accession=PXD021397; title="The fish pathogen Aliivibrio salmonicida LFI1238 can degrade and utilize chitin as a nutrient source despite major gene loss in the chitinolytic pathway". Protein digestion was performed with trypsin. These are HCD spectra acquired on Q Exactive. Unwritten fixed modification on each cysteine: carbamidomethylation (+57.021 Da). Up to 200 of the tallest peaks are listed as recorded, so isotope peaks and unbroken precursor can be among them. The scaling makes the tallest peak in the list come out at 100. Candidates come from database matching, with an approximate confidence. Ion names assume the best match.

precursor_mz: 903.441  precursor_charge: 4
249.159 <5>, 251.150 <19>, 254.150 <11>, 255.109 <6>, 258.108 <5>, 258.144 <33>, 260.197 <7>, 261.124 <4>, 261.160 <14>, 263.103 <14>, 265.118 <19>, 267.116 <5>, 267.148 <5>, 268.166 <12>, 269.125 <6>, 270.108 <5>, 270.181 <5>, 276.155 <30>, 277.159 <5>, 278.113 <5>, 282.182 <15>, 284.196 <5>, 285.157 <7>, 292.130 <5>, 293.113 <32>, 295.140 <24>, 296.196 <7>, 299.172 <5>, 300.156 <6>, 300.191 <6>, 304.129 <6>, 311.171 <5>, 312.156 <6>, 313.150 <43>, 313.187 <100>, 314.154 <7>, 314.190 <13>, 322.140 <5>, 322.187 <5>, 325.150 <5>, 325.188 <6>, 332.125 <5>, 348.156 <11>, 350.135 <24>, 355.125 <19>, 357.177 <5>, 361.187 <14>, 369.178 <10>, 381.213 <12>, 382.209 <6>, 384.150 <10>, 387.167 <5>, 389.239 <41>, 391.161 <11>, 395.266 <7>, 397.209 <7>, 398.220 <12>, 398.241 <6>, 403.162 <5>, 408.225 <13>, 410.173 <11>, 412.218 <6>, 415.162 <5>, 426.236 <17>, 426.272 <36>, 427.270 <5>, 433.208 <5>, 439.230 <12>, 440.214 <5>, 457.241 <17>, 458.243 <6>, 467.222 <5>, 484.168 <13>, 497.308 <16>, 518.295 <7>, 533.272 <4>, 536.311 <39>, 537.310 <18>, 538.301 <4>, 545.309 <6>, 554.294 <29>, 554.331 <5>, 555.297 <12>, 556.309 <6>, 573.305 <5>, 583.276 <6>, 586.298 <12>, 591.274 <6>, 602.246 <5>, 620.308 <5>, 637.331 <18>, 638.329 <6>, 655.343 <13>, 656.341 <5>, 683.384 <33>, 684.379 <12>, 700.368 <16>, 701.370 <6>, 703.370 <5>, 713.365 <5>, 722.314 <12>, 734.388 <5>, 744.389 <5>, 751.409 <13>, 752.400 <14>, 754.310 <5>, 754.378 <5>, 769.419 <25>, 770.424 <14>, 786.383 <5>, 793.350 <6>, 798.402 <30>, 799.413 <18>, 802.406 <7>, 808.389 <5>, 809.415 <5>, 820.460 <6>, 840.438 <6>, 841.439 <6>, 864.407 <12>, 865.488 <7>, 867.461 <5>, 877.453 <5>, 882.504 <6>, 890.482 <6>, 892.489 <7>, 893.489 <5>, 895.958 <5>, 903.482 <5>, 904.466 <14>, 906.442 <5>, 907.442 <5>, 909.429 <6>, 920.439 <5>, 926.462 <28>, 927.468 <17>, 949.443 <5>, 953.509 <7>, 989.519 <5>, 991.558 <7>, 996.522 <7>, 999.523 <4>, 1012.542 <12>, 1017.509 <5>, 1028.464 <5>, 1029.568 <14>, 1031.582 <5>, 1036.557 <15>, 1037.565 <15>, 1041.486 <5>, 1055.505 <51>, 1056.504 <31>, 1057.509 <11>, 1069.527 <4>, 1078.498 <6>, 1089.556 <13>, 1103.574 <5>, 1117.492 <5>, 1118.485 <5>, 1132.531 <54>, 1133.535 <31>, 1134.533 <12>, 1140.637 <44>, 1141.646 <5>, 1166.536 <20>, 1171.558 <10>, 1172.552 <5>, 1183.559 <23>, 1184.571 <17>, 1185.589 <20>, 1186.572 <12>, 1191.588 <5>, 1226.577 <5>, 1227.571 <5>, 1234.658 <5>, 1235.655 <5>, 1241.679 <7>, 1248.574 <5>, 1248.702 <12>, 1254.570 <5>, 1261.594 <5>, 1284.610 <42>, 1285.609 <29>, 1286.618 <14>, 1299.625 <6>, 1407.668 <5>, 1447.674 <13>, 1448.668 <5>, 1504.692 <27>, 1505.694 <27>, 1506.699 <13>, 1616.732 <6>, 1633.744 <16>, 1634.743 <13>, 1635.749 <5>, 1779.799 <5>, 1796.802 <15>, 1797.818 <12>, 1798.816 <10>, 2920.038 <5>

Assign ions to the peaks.
258.11 -> int(QE), 258.14 -> y2-H2O, 261.16 -> int(LF), 263.10 -> int(DF), 265.12 -> int(YT), 276.16 -> y2, 277.16 -> y2 isotope, 284.20 -> int(VIA), 293.11 -> int(YE), 295.14 -> int(PNT-H2O), 304.13 -> int(GYT-H2O), 313.15 -> int(PNT), 313.19 -> b3, 314.15 -> int(PNT) isotope, 314.19 -> b3 isotope, 322.14 -> int(GYT), 332.13 -> int(YEG-H2O), 350.14 -> int(YEG), 389.24 -> y3, 391.16 -> int(QDF), 408.23 -> int(FFI), 410.17 -> int(DFF), 426.24 -> int(PNTL), 426.27 -> b4, 457.24 -> int(NTLQ), 458.24 -> int(NTLQ) isotope, 497.31 -> b5, 518.30 -> y4-H2O, 536.31 -> y4, 537.31 -> y4 isotope, 554.29 -> int(PNTLQ), 554.33 -> b6, 555.30 -> int(PNTLQ) isotope, 583.28 -> y9-H2O++, 655.34 -> int(PNTLQT), 656.34 -> int(PNTLQT) isotope, 683.38 -> y5, 751.41 -> b8-H2O, 752.40 -> b8-NH3, 769.42 -> b8, 770.42 -> b8 isotope, 798.40 -> y6, 882.50 -> b9, 909.43 -> y7-NH3, 926.46 -> y7, 927.47 -> y7 isotope, 1012.54 -> b10-NH3, 1029.57 -> b10, 1055.51 -> y8, 1056.50 -> y8 isotope, 1057.51 -> y8 2nd isotope, 1166.54 -> y9-NH3, 1183.56 -> y9, 1184.57 -> y9 isotope, 1284.61 -> y10, 1285.61 -> y10 isotope, 1286.62 -> y10 2nd isotope, 1447.67 -> y11, 1448.67 -> y11 isotope, 1504.69 -> y12, 1505.69 -> y12 isotope, 1506.70 -> y12 2nd isotope, 1633.74 -> y13, 1634.74 -> y13 isotope, 1635.75 -> y13 2nd isotope, 1796.80 -> y14, 1797.82 -> y14 isotope, 1798.82 -> y14 2nd isotope

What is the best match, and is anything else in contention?
NVVIAGNTLFPNTLQTMYEGYTQEQDFFIEK, very high, 99%

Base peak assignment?
m/z 313.187 is b3: the first 3 residues (NVV), charge 1+.

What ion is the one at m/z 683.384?
The peak at m/z 683.384 belongs to y5, i.e. the last 5 residues (FFIEK), charge 1+.

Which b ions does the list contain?
b3, b4, b5, b6, b8, b9 and b10.

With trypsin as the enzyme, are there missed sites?
It has none.